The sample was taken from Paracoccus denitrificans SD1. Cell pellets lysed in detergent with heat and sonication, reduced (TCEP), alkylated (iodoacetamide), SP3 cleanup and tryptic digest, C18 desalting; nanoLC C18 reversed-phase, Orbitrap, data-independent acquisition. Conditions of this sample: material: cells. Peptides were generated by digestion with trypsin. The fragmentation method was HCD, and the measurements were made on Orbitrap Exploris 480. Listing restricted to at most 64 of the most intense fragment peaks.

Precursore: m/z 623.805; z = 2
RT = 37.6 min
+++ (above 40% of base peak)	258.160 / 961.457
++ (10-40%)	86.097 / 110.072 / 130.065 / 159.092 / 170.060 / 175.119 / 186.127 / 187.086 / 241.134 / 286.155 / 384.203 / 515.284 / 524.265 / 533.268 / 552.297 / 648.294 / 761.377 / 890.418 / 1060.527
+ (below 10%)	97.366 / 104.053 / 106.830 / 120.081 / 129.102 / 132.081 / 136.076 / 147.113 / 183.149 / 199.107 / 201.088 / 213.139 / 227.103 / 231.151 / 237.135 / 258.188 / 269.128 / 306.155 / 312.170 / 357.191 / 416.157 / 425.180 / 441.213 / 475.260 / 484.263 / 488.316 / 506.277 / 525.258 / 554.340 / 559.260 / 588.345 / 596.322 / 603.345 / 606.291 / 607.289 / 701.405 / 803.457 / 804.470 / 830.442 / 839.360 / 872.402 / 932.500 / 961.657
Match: WVAEIDQTER
Match confidence: almost certain
Lower-ranked matches: none
Modifications: none
Formula: C54H83N15O19
Calculated monoisotopic mass: 1245.5990 Da
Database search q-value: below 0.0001
Source protein: Thiamine pyrophosphate enzyme TPP binding domain protein (Pden_0633, A1AZQ1)
Taxon: Paracoccus denitrificans
Annotation: y1 at 175.12; y4 at 533.27; y5 at 648.29; y6 at 761.38; y7 at 890.42; y8 at 961.46; y9 at 1060.53; b2 at 286.16; b3 at 357.19; y7-H2O at 872.40; a2 at 258.16; int(AE) at 201.09; Imm-L/I at 86.10; Imm-W at 159.09